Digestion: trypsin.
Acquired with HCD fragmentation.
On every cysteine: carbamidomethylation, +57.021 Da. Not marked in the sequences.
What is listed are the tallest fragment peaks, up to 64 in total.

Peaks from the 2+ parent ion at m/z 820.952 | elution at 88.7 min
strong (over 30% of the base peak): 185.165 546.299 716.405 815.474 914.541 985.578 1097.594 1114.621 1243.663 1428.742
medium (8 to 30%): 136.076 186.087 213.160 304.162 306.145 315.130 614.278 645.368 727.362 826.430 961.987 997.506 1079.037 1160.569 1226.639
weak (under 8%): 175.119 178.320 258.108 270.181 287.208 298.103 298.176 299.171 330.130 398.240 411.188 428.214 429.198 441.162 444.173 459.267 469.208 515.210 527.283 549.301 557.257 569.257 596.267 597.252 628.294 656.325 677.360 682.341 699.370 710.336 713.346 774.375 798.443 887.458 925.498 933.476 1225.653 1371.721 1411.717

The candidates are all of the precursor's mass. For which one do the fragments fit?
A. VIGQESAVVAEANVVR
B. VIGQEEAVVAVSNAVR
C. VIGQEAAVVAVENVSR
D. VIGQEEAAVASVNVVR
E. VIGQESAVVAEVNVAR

B: VIGQEEAVVAVSNAVR. Matched b and y fragment ions: 9 for A, 20 for B, 9 for C, 13 for D and 10 for E.

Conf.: 99%
Peak assignments:
175.119: y1
185.165: a2
186.087: internal GQ
213.160: b2
258.108: internal QE
270.181: b3
299.171: internal IGQ
315.130: internal GQE
330.130: internal EEA
398.240: b4
428.214: internal IGQE
429.198: internal EEAV
444.173: internal GQEE
459.267: y4
527.283: b5
546.299: y5
549.301: y11-NH3²⁺
645.368: y6
656.325: b6
677.360: y13-H2O²⁺
699.370: a7
710.336: b7-NH3
716.405: y7
727.362: b7
798.443: y8-NH3
815.474: y8
826.430: b8
914.541: y9
925.498: b9
985.578: y10
1097.594: y11-NH3
1114.621: y11
1225.653: y12-H2O
1226.639: y12-NH3
1243.663: y12
1371.721: y13
1411.717: y14-NH3
1428.742: y14